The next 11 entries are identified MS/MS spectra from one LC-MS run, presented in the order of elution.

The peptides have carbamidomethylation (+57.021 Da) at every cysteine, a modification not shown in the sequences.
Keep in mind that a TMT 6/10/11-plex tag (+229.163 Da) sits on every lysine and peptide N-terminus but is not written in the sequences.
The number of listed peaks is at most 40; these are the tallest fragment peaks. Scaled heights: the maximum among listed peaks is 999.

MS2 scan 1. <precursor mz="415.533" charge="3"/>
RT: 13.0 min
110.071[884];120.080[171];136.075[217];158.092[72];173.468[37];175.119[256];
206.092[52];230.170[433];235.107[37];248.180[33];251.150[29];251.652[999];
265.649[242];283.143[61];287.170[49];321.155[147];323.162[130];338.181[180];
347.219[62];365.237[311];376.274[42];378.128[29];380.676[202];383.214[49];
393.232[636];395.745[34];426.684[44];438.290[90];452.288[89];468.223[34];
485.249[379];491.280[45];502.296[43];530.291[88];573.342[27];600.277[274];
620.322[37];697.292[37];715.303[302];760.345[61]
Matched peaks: 110.071 -> immonium H, 120.080 -> immonium F, 136.075 -> immonium Y, 158.092 -> y1-NH3, 175.119 -> y1, 230.170 -> intact tag, 265.649 -> b2^2, 321.155 -> y2-NH3, 323.162 -> b3^2, 338.181 -> y2, 365.237 -> a1, 378.128 -> DDF internal, 380.676 -> b4^2, 393.232 -> b1, 426.684 -> y6^2, 468.223 -> y3-NH3, 485.249 -> y3, 502.296 -> a2, 530.291 -> b2, 600.277 -> y4, 697.292 -> y5-H2O, 715.303 -> y5, 760.345 -> b4
Candidates, best first:
#1 YHDDFYR (99%)
Calculated mass: 1243.5825 Da
Explained intensity: 74%

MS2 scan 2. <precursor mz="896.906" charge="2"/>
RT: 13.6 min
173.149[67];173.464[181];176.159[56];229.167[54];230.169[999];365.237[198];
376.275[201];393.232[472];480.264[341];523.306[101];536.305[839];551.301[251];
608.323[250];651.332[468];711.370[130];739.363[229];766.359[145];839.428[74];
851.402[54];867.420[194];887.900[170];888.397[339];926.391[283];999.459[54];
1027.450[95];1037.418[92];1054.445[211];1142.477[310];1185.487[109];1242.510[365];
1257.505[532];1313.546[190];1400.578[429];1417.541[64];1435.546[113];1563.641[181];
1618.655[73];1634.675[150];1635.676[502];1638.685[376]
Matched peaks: 230.169 -> intact tag, 365.237 -> a1, 376.275 -> y1, 393.232 -> b1, 480.264 -> b2, 523.306 -> a3, 536.305 -> y2, 551.301 -> b3, 608.323 -> b4, 651.332 -> y3, 711.370 -> a5, 739.363 -> b5, 766.359 -> y4, 839.428 -> a6, 867.420 -> b6, 887.900 -> precursor-H2O^2, 888.397 -> precursor-NH3^2, 926.391 -> y5, 999.459 -> a7, 1027.450 -> b7, 1037.418 -> y6-NH3, 1054.445 -> y6, 1142.477 -> b8, 1185.487 -> y7, 1242.510 -> y8, 1257.505 -> b9, 1313.546 -> y9, 1400.578 -> y10, 1417.541 -> b10
Candidates, best first:
#1 YSAGMQCDDCK (99%)
Calculated mass: 1791.7996 Da
Explained intensity: 82%

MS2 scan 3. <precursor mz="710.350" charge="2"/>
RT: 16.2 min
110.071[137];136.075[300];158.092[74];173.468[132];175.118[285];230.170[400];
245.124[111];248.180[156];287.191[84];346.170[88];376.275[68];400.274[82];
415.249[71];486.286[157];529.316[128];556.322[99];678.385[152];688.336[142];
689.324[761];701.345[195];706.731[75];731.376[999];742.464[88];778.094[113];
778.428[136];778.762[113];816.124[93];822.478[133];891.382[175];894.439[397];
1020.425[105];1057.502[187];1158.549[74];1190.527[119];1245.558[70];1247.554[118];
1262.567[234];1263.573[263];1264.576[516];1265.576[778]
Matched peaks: 136.075 -> immonium Y, 158.092 -> y1-NH3, 175.118 -> y1, 230.170 -> intact tag, 245.124 -> y2-NH3, 287.191 -> b1, 346.170 -> y3-NH3, 400.274 -> b2, 529.316 -> b3, 689.324 -> y5, 701.345 -> precursor-H2O^2, 731.376 -> b5, 891.382 -> y7, 894.439 -> b6, 1020.425 -> y8, 1057.502 -> b7, 1158.549 -> b8
Candidates, best first:
#1 GLESDYYTSR (99%)
Calculated mass: 1418.6881 Da
Explained intensity: 53%

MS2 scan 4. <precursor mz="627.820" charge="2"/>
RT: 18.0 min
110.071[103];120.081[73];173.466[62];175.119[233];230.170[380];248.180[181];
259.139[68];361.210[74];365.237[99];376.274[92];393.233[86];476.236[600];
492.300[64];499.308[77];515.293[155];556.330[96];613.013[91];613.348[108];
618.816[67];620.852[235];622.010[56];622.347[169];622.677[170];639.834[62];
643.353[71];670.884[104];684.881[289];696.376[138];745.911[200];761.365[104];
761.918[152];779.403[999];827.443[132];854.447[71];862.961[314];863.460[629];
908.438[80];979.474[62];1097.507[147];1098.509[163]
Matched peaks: 120.081 -> immonium F, 175.119 -> y1, 230.170 -> intact tag, 259.139 -> y2-NH3, 361.210 -> b1, 476.236 -> b2, 618.816 -> precursor-H2O^2, 761.365 -> b5, 779.403 -> y7, 908.438 -> b6, 979.474 -> b7
Candidates, best first:
#1 MDPSTFATR (99%)
Calculated mass: 1253.6277 Da
Explained intensity: 39%

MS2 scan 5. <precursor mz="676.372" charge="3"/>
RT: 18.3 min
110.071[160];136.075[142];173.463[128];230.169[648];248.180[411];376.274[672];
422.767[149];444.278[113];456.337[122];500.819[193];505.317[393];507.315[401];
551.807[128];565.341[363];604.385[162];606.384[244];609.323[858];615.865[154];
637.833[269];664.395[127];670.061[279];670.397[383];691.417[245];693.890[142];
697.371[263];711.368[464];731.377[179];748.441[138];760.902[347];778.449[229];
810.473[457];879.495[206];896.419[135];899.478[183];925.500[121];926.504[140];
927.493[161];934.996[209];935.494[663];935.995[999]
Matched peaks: 230.169 -> intact tag, 376.274 -> y1, 422.767 -> b4^2, 507.315 -> y2, 551.807 -> b6^2, 606.384 -> y3, 609.323 -> b7^2, 637.833 -> b8^2, 711.368 -> b9^2, 760.902 -> b10^2, 810.473 -> y5, 925.500 -> y6, 926.504 -> y6 iso1
Candidates, best first:
#1 GKAEEEDGFVMK (99%)
Calculated mass: 2026.1014 Da
Explained intensity: 42%

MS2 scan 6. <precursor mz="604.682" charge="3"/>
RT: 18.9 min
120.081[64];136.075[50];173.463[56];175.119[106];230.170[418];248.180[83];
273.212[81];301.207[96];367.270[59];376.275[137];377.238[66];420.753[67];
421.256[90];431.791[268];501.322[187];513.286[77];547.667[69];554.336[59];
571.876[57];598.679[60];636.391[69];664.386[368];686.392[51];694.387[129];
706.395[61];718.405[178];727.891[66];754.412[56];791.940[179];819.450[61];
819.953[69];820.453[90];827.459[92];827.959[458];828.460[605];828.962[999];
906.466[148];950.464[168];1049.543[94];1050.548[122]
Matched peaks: 120.081 -> immonium F, 230.170 -> intact tag, 367.270 -> y2^2, 376.275 -> y1, 377.238 -> b1, 431.791 -> y3^2, 598.679 -> precursor-H2O^3, 706.395 -> b4, 718.405 -> y8^2, 950.464 -> b6
Candidates, best first:
#1 FSLEEDEKK (99%)
Calculated mass: 1811.0285 Da
Explained intensity: 24%

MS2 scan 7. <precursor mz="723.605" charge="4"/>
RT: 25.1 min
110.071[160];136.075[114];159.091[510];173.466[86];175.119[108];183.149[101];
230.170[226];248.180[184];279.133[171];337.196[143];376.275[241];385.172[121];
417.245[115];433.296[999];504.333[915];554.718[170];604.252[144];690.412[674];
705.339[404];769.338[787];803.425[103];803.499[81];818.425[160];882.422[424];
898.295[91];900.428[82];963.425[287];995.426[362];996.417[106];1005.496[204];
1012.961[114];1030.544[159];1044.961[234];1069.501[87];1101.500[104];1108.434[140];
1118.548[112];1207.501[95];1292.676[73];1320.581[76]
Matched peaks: 110.071 -> immonium H, 136.075 -> immonium Y, 159.091 -> immonium W, 230.170 -> intact tag, 337.196 -> y4-NH3^2, 376.275 -> y1, 433.296 -> y2, 504.333 -> y3, 690.412 -> y4, 705.339 -> b4-CH4SO, 769.338 -> b4, 803.499 -> y5, 818.425 -> b5-CH4SO, 882.422 -> b5, 900.428 -> y13^2, 995.426 -> b14^2, 1005.496 -> y15^2, 1044.961 -> b15^2, 1101.500 -> b16^2
Candidates, best first:
#1 M[+15.9949]YNDIPIYDDHHDDVIWAGK (90%)
Calculated mass: 2890.4002 Da
Explained intensity: 72%

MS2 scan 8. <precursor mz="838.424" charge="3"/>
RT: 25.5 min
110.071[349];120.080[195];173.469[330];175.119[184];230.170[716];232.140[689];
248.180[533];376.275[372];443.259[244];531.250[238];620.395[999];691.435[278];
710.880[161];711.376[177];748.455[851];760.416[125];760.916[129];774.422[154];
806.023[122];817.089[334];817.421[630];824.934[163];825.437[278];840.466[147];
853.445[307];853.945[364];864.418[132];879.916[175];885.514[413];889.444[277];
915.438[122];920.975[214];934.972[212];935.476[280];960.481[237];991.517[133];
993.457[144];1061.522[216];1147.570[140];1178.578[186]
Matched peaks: 110.071 -> immonium H, 120.080 -> immonium F, 230.170 -> intact tag, 376.275 -> y1, 443.259 -> y6^2, 620.395 -> y3, 691.435 -> y4, 748.455 -> y5, 774.422 -> b6, 817.089 -> precursor-CH4SO^3, 817.421 -> precursor-CH4SO^3 iso1, 885.514 -> y6, 889.444 -> b7, 960.481 -> b8, 1061.522 -> b9
Candidates, best first:
#1 AATVSDDATM[+15.9949]CFLHGAPFK (99%)
Calculated mass: 2512.2496 Da
Explained intensity: 52%

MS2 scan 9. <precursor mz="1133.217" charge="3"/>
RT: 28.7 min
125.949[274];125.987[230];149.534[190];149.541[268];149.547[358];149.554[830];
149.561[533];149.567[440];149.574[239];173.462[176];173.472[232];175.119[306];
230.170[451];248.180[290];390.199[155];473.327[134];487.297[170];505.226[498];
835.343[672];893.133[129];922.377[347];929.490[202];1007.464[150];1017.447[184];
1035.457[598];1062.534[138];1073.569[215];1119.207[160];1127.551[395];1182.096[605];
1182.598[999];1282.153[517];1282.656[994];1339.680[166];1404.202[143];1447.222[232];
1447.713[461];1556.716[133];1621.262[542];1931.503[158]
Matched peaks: 175.119 -> y1, 230.170 -> intact tag, 390.199 -> b1, 487.297 -> y4, 505.226 -> b2, 835.343 -> b5, 922.377 -> b6, 1007.464 -> a7, 1017.447 -> b7-H2O, 1035.457 -> b7, 1062.534 -> y19^2, 1073.569 -> y9, 1127.551 -> precursor-NH3^3, 1182.096 -> y22^2, 1182.598 -> y22^2 iso1, 1282.153 -> y24^2, 1282.656 -> y24^2 iso1, 1447.222 -> y27^2, 1447.713 -> y27^2 iso1
Candidates, best first:
#1 CDSQDSIPAAACAVVSSGYRPNVFEQAIR (90%)
Calculated mass: 3396.6394 Da
Explained intensity: 58%

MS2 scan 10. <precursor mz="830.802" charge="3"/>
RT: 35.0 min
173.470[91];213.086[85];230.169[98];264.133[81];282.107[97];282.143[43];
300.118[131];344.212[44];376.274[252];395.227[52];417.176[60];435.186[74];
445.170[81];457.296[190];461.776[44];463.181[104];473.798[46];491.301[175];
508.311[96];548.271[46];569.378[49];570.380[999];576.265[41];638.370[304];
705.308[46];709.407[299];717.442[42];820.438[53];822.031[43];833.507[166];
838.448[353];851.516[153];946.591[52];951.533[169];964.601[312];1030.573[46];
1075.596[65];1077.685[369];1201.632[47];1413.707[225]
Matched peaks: 213.086 -> PD internal, 230.169 -> intact tag, 264.133 -> PPS-H2O internal, 282.107 -> PDS-H2O internal, 282.143 -> PPS internal, 300.118 -> PDS internal, 344.212 -> b1, 376.274 -> y1, 395.227 -> LPPS internal, 457.296 -> b2, 463.181 -> PDSY internal, 491.301 -> y2, 508.311 -> PPSLI internal, 570.380 -> b3, 576.265 -> PDSYI internal, 638.370 -> y3, 705.308 -> PDSYIE internal, 709.407 -> y4, 820.438 -> y12^2, 833.507 -> b6-H2O, 838.448 -> y5, 851.516 -> b6, 946.591 -> b7-H2O, 951.533 -> y6, 964.601 -> b7, 1077.685 -> b8, 1201.632 -> y8, 1413.707 -> y10
Candidates, best first:
#1 NLLPPSLIPDSYIEAFDK (99%)
Calculated mass: 2489.3823 Da
Explained intensity: 88%

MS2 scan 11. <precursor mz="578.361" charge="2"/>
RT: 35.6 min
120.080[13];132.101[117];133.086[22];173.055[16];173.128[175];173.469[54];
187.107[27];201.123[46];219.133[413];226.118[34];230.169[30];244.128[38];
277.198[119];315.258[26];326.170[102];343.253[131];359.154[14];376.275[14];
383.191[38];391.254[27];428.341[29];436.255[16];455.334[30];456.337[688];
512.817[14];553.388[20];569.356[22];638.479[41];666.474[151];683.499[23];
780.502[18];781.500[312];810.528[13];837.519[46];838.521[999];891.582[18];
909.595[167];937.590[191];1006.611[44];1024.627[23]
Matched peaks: 132.101 -> y1, 173.055 -> DG internal, 187.107 -> VS internal, 201.123 -> y2-H2O, 219.133 -> y2, 226.118 -> GVS-H2O internal, 230.169 -> intact tag, 244.128 -> GVS internal, 315.258 -> a1, 326.170 -> PLD internal, 343.253 -> b1, 359.154 -> DGVS internal, 383.191 -> PLDG internal, 428.341 -> a2, 456.337 -> b2, 553.388 -> b3, 569.356 -> precursor-H2O^2, 638.479 -> a4, 666.474 -> b4, 781.500 -> b5, 810.528 -> a6, 838.521 -> b6, 909.595 -> a7, 937.590 -> b7, 1006.611 -> b8-H2O, 1024.627 -> b8
Candidates, best first:
#1 LLPLDGVSI (99%)
Calculated mass: 1154.7114 Da
Explained intensity: 86%

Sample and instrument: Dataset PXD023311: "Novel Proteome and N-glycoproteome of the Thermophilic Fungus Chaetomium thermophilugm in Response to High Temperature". Organism: Thermochaetoides thermophila. Recorded for this sample: strain: CGMCC 3.17990; material: mycelium; medium: CCM medium; time: 3 days growth; temperature: 30, 50 and 55 °C mixed in one TMT set; fraction: 9. The protease used was trypsin. Acquisition: HCD on Q Exactive Plus.